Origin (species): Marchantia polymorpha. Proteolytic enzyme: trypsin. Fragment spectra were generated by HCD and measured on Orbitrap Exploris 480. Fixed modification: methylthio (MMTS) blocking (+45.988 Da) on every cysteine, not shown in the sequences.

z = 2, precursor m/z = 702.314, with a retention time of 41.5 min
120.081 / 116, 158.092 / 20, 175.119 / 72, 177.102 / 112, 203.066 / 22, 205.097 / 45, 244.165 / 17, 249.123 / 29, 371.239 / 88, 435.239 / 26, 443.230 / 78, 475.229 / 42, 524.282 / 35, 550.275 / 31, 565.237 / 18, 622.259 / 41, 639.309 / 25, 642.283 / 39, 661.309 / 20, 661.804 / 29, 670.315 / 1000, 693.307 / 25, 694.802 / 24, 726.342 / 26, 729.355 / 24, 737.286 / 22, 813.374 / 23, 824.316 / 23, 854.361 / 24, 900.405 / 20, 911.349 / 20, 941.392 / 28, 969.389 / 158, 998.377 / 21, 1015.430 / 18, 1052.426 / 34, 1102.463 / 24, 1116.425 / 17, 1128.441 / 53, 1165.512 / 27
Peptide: (-17.03)-QEVDRNEDM(+15.99)IR (prob. 99%)
Calculated mass: 1402.6147 Da; Matched intensity: 66%; Measured neutral mass: 1402.613 Da
Identified fragments: {"158.092": "y1-NH3", "175.119": "y1", "371.239": "y3-CH4SO", "435.239": "y3", "443.230": "y7-CH4SO++", "475.229": "y7++", "670.315": "precursor-CH4SO++", "693.307": "precursor-H2O++", "729.355": "y6-CH4SO", "854.361": "b7", "941.392": "a8", "969.389": "b8", "1052.426": "b9-CH4SO", "1116.425": "b9", "1165.512": "b10-CH4SO"}